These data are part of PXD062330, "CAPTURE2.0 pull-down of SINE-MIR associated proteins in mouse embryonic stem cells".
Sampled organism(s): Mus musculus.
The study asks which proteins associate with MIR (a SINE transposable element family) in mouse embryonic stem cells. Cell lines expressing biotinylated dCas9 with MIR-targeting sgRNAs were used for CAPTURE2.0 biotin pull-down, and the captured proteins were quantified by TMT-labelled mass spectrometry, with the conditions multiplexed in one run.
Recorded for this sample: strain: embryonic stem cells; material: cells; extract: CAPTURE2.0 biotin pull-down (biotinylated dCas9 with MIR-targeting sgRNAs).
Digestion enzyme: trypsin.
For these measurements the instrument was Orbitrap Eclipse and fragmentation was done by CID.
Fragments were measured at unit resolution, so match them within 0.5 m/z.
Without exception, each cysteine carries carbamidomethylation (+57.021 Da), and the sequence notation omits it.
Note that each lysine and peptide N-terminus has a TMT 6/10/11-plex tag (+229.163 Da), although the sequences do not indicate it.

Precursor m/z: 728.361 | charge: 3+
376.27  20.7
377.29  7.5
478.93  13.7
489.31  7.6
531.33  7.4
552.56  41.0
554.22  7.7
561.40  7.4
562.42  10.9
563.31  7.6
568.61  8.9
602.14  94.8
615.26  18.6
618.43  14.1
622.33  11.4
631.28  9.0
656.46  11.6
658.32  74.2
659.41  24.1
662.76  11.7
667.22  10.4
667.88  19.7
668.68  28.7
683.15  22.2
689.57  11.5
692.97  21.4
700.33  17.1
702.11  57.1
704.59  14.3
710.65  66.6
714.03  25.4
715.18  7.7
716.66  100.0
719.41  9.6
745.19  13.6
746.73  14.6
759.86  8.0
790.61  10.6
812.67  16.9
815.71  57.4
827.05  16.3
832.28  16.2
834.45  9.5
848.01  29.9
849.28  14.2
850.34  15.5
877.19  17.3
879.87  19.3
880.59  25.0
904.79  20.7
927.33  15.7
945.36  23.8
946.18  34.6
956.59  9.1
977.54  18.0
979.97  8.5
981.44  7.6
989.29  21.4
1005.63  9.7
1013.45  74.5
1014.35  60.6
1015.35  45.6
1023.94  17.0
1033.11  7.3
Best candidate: QEATPEAFVLSNLEMSST, very likely
Modified residues: only the fixed ones
Theoretical neutral mass: 2182.0667 Da
Explained intensity: 25%
Bonds covered: 8 of 17
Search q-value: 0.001
Source protein: Mediator of DNA damage checkpoint protein 1 (Mdc1, Q5PSV9)
Position in protein: 1690-1707
Organism: Mus musculus
Observed mass: 2182.061 Da
Interpreted peaks:
554.22,y5
602.14,b9++
658.32,b10++
667.22,y6
702.11,b11++
815.71,b13++
850.34,y8-H2O
879.87,b14++
956.59,b7
981.44,y9
989.29,b16++